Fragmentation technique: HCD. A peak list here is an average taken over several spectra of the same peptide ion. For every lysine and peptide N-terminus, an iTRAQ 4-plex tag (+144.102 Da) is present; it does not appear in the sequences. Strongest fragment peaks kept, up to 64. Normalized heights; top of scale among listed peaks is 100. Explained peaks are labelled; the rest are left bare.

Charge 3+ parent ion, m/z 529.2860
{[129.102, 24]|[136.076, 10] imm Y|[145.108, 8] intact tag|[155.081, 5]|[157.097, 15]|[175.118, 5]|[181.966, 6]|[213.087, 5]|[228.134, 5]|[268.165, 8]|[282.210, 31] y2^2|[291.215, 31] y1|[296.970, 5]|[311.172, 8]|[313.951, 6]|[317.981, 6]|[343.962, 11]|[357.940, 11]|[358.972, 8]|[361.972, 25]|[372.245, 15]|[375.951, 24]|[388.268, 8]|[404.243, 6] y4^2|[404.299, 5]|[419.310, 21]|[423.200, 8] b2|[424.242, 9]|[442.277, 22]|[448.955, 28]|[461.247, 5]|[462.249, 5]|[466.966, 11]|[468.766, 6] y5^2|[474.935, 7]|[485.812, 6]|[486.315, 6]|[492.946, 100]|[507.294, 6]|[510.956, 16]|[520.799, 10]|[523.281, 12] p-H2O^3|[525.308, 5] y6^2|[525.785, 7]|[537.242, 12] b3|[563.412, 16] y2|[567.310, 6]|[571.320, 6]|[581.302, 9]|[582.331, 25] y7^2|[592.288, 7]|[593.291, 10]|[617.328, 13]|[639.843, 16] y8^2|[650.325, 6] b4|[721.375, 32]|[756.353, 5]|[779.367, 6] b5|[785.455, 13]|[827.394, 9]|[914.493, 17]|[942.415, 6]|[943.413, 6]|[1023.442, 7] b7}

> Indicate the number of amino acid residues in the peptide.
A total of 9 residues.

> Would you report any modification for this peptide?
Nope.

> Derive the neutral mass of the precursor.
Multiplying (m/z − 1.00728) by 3 gives a neutral mass of 1584.836 Da.

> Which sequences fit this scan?
YDNIEEDKK
Assignment confidence: secure, 99%

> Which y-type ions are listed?
y1, y2, y4, y5, y6, y7 and y8.